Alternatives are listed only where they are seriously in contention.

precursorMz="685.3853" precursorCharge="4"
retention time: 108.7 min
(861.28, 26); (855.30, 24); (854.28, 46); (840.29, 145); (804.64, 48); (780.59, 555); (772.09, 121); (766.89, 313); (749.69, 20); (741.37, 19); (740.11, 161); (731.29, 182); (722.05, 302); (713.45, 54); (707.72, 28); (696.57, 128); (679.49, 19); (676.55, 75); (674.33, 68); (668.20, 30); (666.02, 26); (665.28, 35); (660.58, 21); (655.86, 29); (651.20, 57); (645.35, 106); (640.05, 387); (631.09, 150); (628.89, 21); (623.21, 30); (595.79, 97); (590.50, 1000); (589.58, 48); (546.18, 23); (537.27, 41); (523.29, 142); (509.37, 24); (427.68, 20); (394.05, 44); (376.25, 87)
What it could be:
  [+229.1629]-MPPWIYNESLVPDAYK[+229.1629]K[+229.1629] 99%
Modified residues: a TMT 6/10/11-plex tag on the N-terminus, a TMT 6/10/11-plex tag on K16 and a TMT 6/10/11-plex tag on K17
Formula: C121[13C]12H203N24[15N]3O32S
Bond coverage: 7 of 16
Protein: Synergin gamma (Synrg, Q5SV85)
Position in protein: 287-303
Organism: Mus musculus
Precursor neutral mass: 2737.512 Da
Stretches of unproven order: M1-W4, I5-N7, P12-K16
What each peak is:
(861.28, 26) ?; (855.30, 24) ?; (854.28, 46) ?; (840.29, 145) ?; (804.64, 48) y10^2+; (780.59, 555) b11^2+; (772.09, 121) ?; (766.89, 313) ?; (749.69, 20) ?; (741.37, 19) b4; (740.11, 161) y9^2+; (731.29, 182) ?; (722.05, 302) b10-18^2+; (713.45, 54) ?; (707.72, 28) ?; (696.57, 128) y8^2+; (679.49, 19) ?; (676.55, 75) ?; (674.33, 68) b9^2+; (668.20, 30) ?; (666.02, 26) ?; (665.28, 35) ?; (660.58, 21) ?; (655.86, 29) ?; (651.20, 57) ?; (645.35, 106) ?; (640.05, 387) y7^2+; (631.09, 150) b8^2+; (628.89, 21) ?; (623.21, 30) ?; (595.79, 97) ?; (590.50, 1000) y6^2+; (589.58, 48) ?; (546.18, 23) ?; (537.27, 41) b3-18; (523.29, 142) ?; (509.37, 24) ?; (427.68, 20) ?; (394.05, 44) ?; (376.25, 87) y1

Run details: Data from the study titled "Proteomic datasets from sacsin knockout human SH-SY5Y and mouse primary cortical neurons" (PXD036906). The biological material was derived from Mus musculus. Digest: trypsin. Dissociation method: CID. Fragments were measured at unit resolution, so match them within 0.5 m/z.